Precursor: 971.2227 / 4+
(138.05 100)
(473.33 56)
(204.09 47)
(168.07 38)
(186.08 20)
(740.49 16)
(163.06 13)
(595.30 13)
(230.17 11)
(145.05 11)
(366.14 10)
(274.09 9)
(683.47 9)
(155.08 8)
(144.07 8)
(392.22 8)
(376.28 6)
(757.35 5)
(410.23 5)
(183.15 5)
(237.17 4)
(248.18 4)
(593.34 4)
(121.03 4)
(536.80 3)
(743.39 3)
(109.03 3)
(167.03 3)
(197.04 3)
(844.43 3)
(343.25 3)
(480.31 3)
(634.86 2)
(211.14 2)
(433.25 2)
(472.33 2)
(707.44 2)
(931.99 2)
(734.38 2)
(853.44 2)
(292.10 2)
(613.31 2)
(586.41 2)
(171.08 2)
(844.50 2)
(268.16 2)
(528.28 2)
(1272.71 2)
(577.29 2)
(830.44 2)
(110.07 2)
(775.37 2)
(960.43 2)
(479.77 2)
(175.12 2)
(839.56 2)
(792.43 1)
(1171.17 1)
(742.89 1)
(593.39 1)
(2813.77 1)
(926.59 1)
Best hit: [TMT6plex]-LHINHNNLTESVGPLPK[TMT6plex] with an N-glycan of about 1541 Da, composition not settled
Confidence: highly likely
Neutral mass: 3880.862 Da
Ions assigned: 138.05 (oxonium HexNAc fragment); 473.33 (y2); 204.09 (oxonium HexNAc); 168.07 (oxonium HexNAc-2H2O); 186.08 (oxonium HexNAc-H2O); 740.49 (y5); 230.17 (tag ion); 366.14 (oxonium HexHexNAc); 683.47 (y4); 155.08 (int. GP); 144.07 (oxonium HexNAc fragment); 376.28 (y1); 183.15 (int. PL-CO); 237.17 (y2++); 593.34 (b8++); 536.80 (b7++); 343.25 (b1); 480.31 (b2); 634.86 (b9-H2O++); 211.14 (int. PL); 707.44 (b4); 586.41 (y3); 844.50 (b5); 268.16 (int. GPL); 528.28 (b7-NH3++); 1272.71 (Y1++); 110.07 (imm H); 479.77 (b6++); 792.43 (b12-H2O++); 1171.17 (Y0++); 742.89 (b11-H2O++); 593.39 (b3); 926.59 (y7)

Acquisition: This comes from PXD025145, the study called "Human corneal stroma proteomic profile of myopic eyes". Sampled organism(s): Homo sapiens. Conditions of this sample: run type: fraction series; material: corneal stroma tissue (surgical lenticule); clinical group: myopia; tmt channels: low myopia (3 pools) and high myopia (3 pools); fraction: fraction 11. The protease used was trypsin. Fragment spectra were generated by HCD and measured on Q Exactive.